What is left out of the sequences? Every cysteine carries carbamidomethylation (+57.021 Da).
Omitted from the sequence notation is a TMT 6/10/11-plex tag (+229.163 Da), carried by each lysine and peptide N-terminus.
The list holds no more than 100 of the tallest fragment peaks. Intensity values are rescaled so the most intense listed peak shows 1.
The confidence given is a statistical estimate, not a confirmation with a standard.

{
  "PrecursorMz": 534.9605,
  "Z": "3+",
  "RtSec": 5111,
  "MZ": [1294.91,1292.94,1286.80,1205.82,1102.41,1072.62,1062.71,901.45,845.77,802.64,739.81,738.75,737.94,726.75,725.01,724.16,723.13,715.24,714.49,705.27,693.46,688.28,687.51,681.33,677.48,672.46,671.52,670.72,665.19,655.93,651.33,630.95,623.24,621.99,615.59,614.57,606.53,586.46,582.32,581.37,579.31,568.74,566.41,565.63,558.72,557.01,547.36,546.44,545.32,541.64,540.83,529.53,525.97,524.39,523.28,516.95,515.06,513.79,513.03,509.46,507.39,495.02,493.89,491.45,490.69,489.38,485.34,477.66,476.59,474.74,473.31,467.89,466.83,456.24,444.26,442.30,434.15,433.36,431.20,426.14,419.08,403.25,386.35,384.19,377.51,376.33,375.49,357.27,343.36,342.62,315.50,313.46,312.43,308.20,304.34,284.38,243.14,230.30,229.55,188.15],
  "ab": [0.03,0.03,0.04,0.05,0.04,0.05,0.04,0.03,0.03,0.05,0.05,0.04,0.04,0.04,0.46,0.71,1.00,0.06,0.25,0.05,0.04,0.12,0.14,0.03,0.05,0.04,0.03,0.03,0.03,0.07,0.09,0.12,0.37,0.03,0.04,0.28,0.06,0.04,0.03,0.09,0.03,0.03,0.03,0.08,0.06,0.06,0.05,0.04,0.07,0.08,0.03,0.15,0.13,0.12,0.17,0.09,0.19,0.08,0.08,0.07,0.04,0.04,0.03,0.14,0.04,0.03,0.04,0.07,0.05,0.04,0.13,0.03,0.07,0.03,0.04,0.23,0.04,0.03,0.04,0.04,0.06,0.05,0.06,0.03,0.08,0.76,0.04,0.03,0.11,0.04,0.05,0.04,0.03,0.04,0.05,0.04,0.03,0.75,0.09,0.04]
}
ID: no confident match

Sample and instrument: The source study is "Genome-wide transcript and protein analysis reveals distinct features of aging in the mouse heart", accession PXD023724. Sample from Mus musculus. Experimental condition: strain: Diversity Outbred; material: heart; mixed in run: 10 mice of ages 6, 12 and 18 months, both sexes. Enzyme: trypsin. Precursors were fragmented using CID; instrument: Orbitrap Fusion. Expect fragment mass errors of up to 0.5 m/z.